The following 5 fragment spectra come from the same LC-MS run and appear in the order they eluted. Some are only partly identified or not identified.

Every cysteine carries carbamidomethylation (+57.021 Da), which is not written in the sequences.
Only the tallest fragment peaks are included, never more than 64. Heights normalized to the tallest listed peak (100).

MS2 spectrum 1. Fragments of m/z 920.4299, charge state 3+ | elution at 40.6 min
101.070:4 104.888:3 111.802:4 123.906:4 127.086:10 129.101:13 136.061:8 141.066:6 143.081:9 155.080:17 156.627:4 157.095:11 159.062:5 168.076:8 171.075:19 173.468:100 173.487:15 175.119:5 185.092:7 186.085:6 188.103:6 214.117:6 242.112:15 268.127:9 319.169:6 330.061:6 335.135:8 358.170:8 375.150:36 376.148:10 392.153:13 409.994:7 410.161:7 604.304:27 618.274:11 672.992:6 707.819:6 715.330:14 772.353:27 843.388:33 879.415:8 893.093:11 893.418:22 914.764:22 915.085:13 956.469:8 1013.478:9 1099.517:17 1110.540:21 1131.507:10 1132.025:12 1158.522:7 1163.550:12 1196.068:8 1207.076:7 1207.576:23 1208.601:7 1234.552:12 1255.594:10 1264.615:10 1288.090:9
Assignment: QGPSGASGERGPP[Oxidation]GP[Oxidation]MGPPGLAGPP[Oxidation]GESGR [15%]; or QGPSGASGERGPP[Oxidation]GPM[Oxidation]GPPGLAGPP[Oxidation]GESGR [10%]; or QGPSGASGERGP[Oxidation]P[Oxidation]GPMGPPGLAGPP[Oxidation]GESGR [10%]
Assignments under the best match:
101.070 4 a1
104.888 3 none
111.802 4 none
123.906 4 none
127.086 10 none
129.101 13 none
136.061 8 none
141.066 6 none
143.081 9 none
155.080 17 none
156.627 4 none
157.095 11 none
159.062 5 none
168.076 8 b2-18
171.075 19 none
173.468 100 none
173.487 15 none
175.119 5 y1
185.092 7 none
186.085 6 b2
188.103 6 none
214.117 6 none
242.112 15 int. GPS
268.127 9 int. GPP[Oxidation]
319.169 6 y3
330.061 6 none
335.135 8 none
358.170 8 y7^2+
375.150 36 none
376.148 10 none
392.153 13 none
409.994 7 none
410.161 7 b5-17
604.304 27 y13^2+
618.274 11 y6
672.992 6 none
707.819 6 none
715.330 14 y7
772.353 27 y8
843.388 33 y9
879.415 8 y19-18^2+
893.093 11 none
893.418 22 none
914.764 22 none
915.085 13 none
956.469 8 y10
1013.478 9 none
1099.517 17 none
1110.540 21 y12
1131.507 10 none
1132.025 12 none
1158.522 7 y25-17^2+
1163.550 12 none
1196.068 8 none
1207.076 7 none
1207.576 23 none
1208.601 7 none
1234.552 12 none
1255.594 10 none
1264.615 10 y14
1288.090 9 none

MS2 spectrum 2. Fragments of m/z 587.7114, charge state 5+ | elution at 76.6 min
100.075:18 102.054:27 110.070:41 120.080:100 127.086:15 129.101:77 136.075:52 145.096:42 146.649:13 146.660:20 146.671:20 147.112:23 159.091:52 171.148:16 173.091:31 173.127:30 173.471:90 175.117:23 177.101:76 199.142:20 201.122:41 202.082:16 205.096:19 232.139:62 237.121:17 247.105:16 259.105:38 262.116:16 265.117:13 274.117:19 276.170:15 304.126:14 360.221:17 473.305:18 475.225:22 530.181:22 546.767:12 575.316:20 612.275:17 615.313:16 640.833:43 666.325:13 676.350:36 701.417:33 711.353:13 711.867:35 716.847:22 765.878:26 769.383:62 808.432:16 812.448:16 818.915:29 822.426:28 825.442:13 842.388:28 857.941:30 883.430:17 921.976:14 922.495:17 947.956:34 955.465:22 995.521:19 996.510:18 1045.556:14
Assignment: ATNSSWVVVFKALVTTHHLMVHGNER as its M+1 isotope [98%]
Formula: C131H205N39O36S | Theoretical neutral mass: 2932.5130 Da | Intensity explained: 31% | Protein match: Clathrin coat assembly protein AP180 (SNAP91, O60641)
Assignments:
100.075 18 none
102.054 27 imm E
110.070 41 imm H
120.080 100 imm F
127.086 15 none
129.101 77 none
136.075 52 none
145.096 42 a2
146.649 13 none
146.660 20 none
146.671 20 none
147.112 23 none
159.091 52 imm W
171.148 16 none
173.091 31 b2
173.127 30 none
173.471 90 none
175.117 23 y1
177.101 76 none
199.142 20 none
201.122 41 none
202.082 16 none
205.096 19 none
232.139 62 none
237.121 17 none
247.105 16 none
259.105 38 none
262.116 16 none
265.117 13 none
274.117 19 none
276.170 15 none
304.126 14 none
360.221 17 none
473.305 18 none
475.225 22 y4
530.181 22 none
546.767 12 y9^2+
575.316 20 none
612.275 17 y5
615.313 16 y10^2+
640.833 43 none
666.325 13 none
676.350 36 none
701.417 33 none
711.353 13 y6
711.867 35 none
716.847 22 none
765.878 26 y13^2+
769.383 62 none
808.432 16 none
812.448 16 none
818.915 29 none
822.426 28 y14^2+
825.442 13 none
842.388 28 y7
857.941 30 y15^2+
883.430 17 none
921.976 14 y16^2+
922.495 17 none
947.956 34 none
955.465 22 y8
995.521 19 y17^2+
996.510 18 none
1045.556 14 none

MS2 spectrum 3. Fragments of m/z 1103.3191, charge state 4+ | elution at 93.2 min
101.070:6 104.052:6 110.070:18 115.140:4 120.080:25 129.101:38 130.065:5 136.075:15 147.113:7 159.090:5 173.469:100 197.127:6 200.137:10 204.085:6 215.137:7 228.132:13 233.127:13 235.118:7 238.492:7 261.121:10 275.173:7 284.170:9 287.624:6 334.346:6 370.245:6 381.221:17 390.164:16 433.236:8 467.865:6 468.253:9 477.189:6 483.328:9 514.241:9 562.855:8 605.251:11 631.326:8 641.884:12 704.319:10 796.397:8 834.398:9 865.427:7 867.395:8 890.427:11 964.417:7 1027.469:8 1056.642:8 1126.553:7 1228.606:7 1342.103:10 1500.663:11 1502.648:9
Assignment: AAKVIKTLTEINIAFLPYESQVYSLDSADSFQSFYSPHK as its M+2 isotope [90%]
Formula: C204H307N47O62 | Theoretical neutral mass: 4407.2315 Da | Intensity explained: 40% | Protein match: Syntaxin-binding protein 1 (STXBP1, P61764)
Assignments:
101.070 6 imm Q
104.052 6 none
110.070 18 imm H
115.140 4 none
120.080 25 imm F
129.101 38 y1-18
130.065 5 none
136.075 15 imm Y
147.113 7 y1
159.090 5 none
173.469 100 none
197.127 6 none
200.137 10 none
204.085 6 none
215.137 7 none
228.132 13 none
233.127 13 none
235.118 7 none
238.492 7 none
261.121 10 none
275.173 7 none
284.170 9 y2
287.624 6 none
334.346 6 none
370.245 6 b4
381.221 17 y3
390.164 16 int. PYE
433.236 8 none
467.865 6 none
468.253 9 y4
477.189 6 none
483.328 9 b5
514.241 9 none
562.855 8 none
605.251 11 int. PYESQ
631.326 8 y5
641.884 12 b12^2+
704.319 10 int. PYESQV
796.397 8 none
834.398 9 none
865.427 7 y7
867.395 8 none
890.427 11 none
964.417 7 none
1027.469 8 none
1056.642 8 none
1126.553 7 none
1228.606 7 none
1342.103 10 none
1500.663 11 y13
1502.648 9 none

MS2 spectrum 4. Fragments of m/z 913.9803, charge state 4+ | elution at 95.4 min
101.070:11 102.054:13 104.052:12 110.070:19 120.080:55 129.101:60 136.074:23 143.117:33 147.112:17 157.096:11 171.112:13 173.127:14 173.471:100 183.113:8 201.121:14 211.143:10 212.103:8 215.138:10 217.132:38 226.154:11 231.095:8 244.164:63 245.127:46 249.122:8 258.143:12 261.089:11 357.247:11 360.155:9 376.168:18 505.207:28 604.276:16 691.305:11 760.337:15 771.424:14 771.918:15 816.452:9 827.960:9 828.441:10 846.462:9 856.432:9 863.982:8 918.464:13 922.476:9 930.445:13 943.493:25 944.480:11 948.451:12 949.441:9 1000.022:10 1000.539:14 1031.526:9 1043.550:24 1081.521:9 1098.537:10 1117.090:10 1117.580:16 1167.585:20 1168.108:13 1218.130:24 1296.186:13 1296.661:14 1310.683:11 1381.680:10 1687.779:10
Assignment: AVPFMEVSSLGVTTFSLCALGIDRFHVATSTLPK as its M+1 isotope [90%]
Formula: C165H263N41O48S2 | Theoretical neutral mass: 3650.8841 Da | Intensity explained: 50% | Protein match: G-protein coupled receptor 37-like 1 (GPR37L1, O60883)
Assignments:
101.070 11 none
102.054 13 imm E
104.052 12 imm M
110.070 19 imm H
120.080 55 imm F
129.101 60 y1-18
136.074 23 none
143.117 33 a2
147.112 17 y1
157.096 11 none
171.112 13 b2
173.127 14 none
173.471 100 none
183.113 8 none
201.121 14 none
211.143 10 none
212.103 8 none
215.138 10 none
217.132 38 none
226.154 11 y2-18
231.095 8 none
244.164 63 y2
245.127 46 none
249.122 8 none
258.143 12 int. SLG
261.089 11 none
357.247 11 y3
360.155 9 int. MEV
376.168 18 int. PFM
505.207 28 int. PFME
604.276 16 int. PFMEV
691.305 11 int. PFMEVS
760.337 15 none
771.424 14 y14^2+
771.918 15 y14^2+ 13C
816.452 9 none
827.960 9 y15^2+
828.441 10 none
846.462 9 none
856.432 9 none
863.982 8 none
918.464 13 none
922.476 9 none
930.445 13 b9-18
943.493 25 y17^2+
944.480 11 none
948.451 12 b9
949.441 9 none
1000.022 10 none
1000.539 14 none
1031.526 9 none
1043.550 24 y19^2+
1081.521 9 none
1098.537 10 none
1117.090 10 y20^2+
1117.580 16 none
1167.585 20 none
1168.108 13 none
1218.130 24 y22^2+
1296.186 13 y24^2+
1296.661 14 none
1310.683 11 none
1381.680 10 none
1687.779 10 none

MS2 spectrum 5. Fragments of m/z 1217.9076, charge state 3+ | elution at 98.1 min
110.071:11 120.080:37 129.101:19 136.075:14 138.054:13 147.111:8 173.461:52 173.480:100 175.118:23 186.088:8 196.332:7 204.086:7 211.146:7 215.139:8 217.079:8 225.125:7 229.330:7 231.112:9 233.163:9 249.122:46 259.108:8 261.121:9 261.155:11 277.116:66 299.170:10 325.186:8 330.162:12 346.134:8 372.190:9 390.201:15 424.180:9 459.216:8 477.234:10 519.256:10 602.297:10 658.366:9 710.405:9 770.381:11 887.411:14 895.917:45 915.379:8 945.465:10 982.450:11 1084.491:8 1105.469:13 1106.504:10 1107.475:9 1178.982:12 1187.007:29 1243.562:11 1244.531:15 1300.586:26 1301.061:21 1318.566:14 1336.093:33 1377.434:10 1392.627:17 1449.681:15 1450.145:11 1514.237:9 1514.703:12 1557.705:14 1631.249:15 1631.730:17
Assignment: EFIFSELLANLYSCGDQNTLMEESAEQAQRR as its M+2 isotope [85%]; or EFIFSELLAN[Deamidated]LYSCGDQNTLMEESAEQAQRR as its M+1 isotope [5%]
Formula: C155H241N43O55S2 | Theoretical neutral mass: 3648.6825 Da | Intensity explained: 48% | Protein match: Dynamin-1 (DNM1, Q05193)
Assignments under the best match:
110.071 11 none
120.080 37 imm F
129.101 19 none
136.075 14 imm Y
138.054 13 none
147.111 8 none
173.461 52 none
173.480 100 none
175.118 23 y1
186.088 8 int. AN
196.332 7 none
204.086 7 none
211.146 7 none
215.139 8 int. TL
217.079 8 int. SE
225.125 7 none
229.330 7 none
231.112 9 none
233.163 9 none
249.122 46 a2
259.108 8 b2-18
261.121 9 none
261.155 11 none
277.116 66 b2
299.170 10 int. LAN
325.186 8 none
330.162 12 int. SEL
346.134 8 none
372.190 9 b3-18
390.201 15 b3
424.180 9 none
459.216 8 none
477.234 10 int. IFSE
519.256 10 b4-18
602.297 10 y10^2+
658.366 9 y5
710.405 9 none
770.381 11 y6-17
887.411 14 y15-17^2+
895.917 45 y15^2+
915.379 8 none
945.465 10 none
982.450 11 none
1084.491 8 none
1105.469 13 y19^2+
1106.504 10 none
1107.475 9 none
1178.982 12 none
1187.007 29 y20^2+
1243.562 11 y21^2+
1244.531 15 none
1300.586 26 y22^2+
1301.061 21 none
1318.566 14 none
1336.093 33 y23^2+
1377.434 10 none
1392.627 17 y24^2+
1449.681 15 none
1450.145 11 none
1514.237 9 none
1514.703 12 none
1557.705 14 none
1631.249 15 none
1631.730 17 none

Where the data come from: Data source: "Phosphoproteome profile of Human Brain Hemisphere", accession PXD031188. Species sampled: Homo sapiens. Sample details: material: brain, cerebellar vermis; hemisphere: left; extract: TiO2 phosphopeptide enrichment. Digestion was done with trypsin. Run on Orbitrap Fusion, fragmented with HCD.